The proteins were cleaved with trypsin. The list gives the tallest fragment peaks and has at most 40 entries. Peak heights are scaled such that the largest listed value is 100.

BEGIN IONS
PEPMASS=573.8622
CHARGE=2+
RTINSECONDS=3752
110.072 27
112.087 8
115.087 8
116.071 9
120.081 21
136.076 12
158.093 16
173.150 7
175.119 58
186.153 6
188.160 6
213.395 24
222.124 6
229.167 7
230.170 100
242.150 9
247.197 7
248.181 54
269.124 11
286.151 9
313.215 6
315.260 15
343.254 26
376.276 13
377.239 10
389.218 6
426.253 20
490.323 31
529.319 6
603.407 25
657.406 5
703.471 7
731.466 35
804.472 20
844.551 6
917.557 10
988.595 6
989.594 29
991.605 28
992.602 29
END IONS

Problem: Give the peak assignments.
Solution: 175.12 -> y1 +R | 657.41 -> y5 | 804.47 -> y6 +F | 343.25 -> b1 +(+229.16)-L | 490.32 -> b2 +F | 603.41 -> b3 +I | 731.47 -> b4 +Q | 844.55 -> b5 +L | 158.09 -> y1-NH3 | 286.15 -> y2-NH3 | 315.26 -> a1 | 703.47 -> a4 | 389.22 -> internal-FIQ | 112.09 -> Imm-R-NH3 | 120.08 -> Imm-F | 230.17 -> cleaved tag

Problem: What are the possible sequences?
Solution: (+229.16)-LFIQLQR
Estimated confidence: confident, 99%

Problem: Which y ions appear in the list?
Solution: y1, y5 and y6.

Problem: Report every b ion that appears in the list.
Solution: b1, b2, b3, b4 and b5.

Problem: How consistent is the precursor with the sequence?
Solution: Since the calculated m/z is 573.8635, the error works out to -2.2 ppm.